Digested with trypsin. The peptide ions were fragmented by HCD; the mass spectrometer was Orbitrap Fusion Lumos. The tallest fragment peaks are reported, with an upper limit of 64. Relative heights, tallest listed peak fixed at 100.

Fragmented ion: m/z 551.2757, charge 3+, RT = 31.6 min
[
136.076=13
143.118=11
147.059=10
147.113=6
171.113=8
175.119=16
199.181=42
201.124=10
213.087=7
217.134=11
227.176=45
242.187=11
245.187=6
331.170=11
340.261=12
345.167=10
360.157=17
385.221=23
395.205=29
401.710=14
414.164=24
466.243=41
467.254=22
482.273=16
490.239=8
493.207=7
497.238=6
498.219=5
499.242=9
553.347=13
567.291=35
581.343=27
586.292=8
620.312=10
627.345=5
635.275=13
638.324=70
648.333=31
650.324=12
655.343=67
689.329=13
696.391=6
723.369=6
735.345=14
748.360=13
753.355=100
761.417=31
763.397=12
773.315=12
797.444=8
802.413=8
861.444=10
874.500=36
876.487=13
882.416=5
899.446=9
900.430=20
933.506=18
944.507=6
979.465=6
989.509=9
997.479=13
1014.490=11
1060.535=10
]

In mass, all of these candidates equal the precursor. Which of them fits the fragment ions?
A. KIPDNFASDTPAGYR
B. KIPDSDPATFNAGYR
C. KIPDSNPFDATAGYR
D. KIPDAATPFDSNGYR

Option C, KIPDSNPFDATAGYR.

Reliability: near certain
Fragment assignments: Imm-Y at 136.076, y1 at 175.119, int PD at 213.087, b2 at 242.187, int PFD at 360.157, y3 at 395.205, int PDSN at 414.164, y4 at 466.243, y9-H2O²⁺ at 490.239, y9²⁺ at 499.242, y5 at 567.291, y6-H2O at 620.312, a6 at 627.345, y6 at 638.324, b6 at 655.343, y7-H2O at 735.345, y7 at 753.355, y8-H2O at 882.416, y8 at 900.430, y9-H2O at 979.465, y9 at 997.479, b9 at 1014.490